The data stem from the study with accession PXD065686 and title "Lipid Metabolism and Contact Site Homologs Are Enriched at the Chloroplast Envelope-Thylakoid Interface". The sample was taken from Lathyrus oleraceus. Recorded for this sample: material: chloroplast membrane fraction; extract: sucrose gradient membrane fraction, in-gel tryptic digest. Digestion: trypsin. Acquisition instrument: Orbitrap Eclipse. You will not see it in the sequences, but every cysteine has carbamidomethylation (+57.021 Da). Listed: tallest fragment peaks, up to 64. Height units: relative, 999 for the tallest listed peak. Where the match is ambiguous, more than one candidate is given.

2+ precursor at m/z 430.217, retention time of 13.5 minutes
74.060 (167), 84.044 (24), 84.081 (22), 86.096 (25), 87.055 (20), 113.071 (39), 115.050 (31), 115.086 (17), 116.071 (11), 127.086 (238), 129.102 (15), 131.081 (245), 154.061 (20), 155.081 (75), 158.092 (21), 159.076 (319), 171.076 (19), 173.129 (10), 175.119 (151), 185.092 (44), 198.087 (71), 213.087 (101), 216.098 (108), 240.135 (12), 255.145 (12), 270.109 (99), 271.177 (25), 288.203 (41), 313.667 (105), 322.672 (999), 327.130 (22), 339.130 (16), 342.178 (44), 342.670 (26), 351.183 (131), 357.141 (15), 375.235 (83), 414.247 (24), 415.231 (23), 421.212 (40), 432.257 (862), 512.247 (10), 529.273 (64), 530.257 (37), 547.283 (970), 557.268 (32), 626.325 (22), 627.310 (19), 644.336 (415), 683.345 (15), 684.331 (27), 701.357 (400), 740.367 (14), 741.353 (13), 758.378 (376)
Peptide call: NTPDVWK
Conf.: 75%
Competing matches: another sequence or form (confidence 25%)
Peak identities: 322.67 y5++, 547.28 y4+, 432.26 y3+, 644.34 y5+, 74.06 immonium T, 216.10 b2+, 313.67 y5-H2O++, 213.09 int. PD, 198.09 b2-H2O+, 529.27 y4-H2O+, 185.09 int. PD-CO, 421.21 precursor-H2O++, 530.26 y4-NH3+, 414.25 y3-H2O+, 415.23 y3-NH3+, 626.33 y5-H2O+, 84.08 immonium K-NH3, 87.06 a1+, 627.31 y5-NH3+, 129.10 y1-H2O+